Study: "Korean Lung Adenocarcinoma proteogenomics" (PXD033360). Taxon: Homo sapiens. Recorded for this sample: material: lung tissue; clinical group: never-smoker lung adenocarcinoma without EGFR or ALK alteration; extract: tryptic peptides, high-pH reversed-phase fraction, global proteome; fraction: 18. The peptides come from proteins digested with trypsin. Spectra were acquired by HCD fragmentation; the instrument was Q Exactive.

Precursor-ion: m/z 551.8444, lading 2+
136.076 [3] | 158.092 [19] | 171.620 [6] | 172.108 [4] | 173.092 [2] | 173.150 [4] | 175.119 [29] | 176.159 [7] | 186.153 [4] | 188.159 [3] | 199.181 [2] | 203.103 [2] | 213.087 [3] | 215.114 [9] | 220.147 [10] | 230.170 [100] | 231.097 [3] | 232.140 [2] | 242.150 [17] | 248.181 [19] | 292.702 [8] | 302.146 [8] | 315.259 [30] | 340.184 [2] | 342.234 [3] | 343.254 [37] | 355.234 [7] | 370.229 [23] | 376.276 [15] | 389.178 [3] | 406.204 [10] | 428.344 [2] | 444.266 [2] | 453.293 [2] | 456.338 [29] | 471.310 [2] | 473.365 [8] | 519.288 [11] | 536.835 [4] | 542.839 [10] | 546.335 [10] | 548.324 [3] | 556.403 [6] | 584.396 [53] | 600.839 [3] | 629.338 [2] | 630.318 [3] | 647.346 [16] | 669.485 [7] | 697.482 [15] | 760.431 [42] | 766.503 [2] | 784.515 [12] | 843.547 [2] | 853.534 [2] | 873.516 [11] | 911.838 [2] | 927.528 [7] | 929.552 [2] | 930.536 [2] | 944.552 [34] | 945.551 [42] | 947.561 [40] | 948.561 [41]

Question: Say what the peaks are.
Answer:
175.119: y1
232.140: y2
406.204: y4
519.288: y5
647.346: y6
760.431: y7
343.254: b1
456.338: b2
584.396: b3
697.482: b4
784.515: b5
158.092: y1-NH3
215.114: y2-NH3
302.146: y3-NH3
389.178: y4-NH3
629.338: y6-H2O
630.318: y6-NH3
766.503: b5-H2O
853.534: b6-H2O
315.259: a1
428.344: a2
556.403: a3
669.485: a4
542.839: parent-H2O²⁺
242.150: int(IQ)
355.234: int(IQI)
230.170: whole tag

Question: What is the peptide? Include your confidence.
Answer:
* (+229.16)-IIQISSGR (prob. 0.99)

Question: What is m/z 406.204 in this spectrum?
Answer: Assignment for m/z 406.204: y4, i.e. the last 4 residues (SSGR), charge 1+.

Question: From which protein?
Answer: Synaptopodin-2 (SYNPO2, Q9UMS6), residues 259 to 266.